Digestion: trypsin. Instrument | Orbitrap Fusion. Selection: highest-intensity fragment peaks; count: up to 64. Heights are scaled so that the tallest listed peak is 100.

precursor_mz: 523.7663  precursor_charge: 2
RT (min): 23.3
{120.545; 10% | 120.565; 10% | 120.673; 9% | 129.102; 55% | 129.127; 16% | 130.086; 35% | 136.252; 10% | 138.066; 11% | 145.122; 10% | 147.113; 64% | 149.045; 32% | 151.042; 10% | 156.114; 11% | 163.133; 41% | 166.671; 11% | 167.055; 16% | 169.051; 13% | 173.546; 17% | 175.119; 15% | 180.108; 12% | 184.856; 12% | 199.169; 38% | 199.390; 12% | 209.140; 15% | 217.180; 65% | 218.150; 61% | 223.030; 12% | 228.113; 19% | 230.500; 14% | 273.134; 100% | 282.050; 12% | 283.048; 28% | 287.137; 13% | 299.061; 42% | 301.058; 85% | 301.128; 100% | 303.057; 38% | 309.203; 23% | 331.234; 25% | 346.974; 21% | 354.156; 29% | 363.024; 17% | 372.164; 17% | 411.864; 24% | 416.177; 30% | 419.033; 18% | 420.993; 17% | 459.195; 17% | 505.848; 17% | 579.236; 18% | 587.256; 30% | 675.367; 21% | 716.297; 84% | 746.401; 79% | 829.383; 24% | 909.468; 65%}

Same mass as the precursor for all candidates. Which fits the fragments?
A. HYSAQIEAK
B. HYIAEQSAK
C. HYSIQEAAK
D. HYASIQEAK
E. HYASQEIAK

(E)

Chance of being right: 99%
Fragment assignments:
* 129.102 = y1-H2O
* 130.086 = y1-NH3
* 147.113 = y1
* 218.150 = y2
* 273.134 = a2
* 287.137 = ASQ internal
* 301.128 = b2
* 331.234 = y3
* 354.156 = b3-H2O
* 372.164 = b3
* 416.177 = ASQE internal
* 459.195 = b4
* 587.256 = b5
* 675.367 = y6
* 716.297 = b6
* 746.401 = y7
* 829.383 = b7
* 909.468 = y8